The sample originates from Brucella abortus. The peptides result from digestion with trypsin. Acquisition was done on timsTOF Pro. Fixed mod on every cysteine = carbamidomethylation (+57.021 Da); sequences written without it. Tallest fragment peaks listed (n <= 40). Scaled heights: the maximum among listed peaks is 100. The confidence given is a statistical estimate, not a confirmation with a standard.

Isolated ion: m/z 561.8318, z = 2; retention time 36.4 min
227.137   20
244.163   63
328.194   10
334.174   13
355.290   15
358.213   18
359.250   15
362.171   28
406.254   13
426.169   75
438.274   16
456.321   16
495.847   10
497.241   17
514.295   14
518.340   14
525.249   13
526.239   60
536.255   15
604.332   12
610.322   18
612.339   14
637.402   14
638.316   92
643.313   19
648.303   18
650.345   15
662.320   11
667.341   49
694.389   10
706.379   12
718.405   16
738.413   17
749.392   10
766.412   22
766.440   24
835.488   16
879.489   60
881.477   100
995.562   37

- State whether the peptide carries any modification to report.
  No modification to report.

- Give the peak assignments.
  y2 (244.16), y4 (456.32), y6 (718.41), y7 (881.48), b5 (667.34), b5^2 (334.17), b6 (766.41), b7 (879.49), y2-NH3 (227.14), b6-NH3 (749.39), a6 (738.41), internal FDV (362.17)

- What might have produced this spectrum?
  {"KLYFDVIPK": "99%"}

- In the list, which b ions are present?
  b5, b6 and b7.

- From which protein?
  Lysine--tRNA ligase (lysS, Q578R8), residues 339 to 347.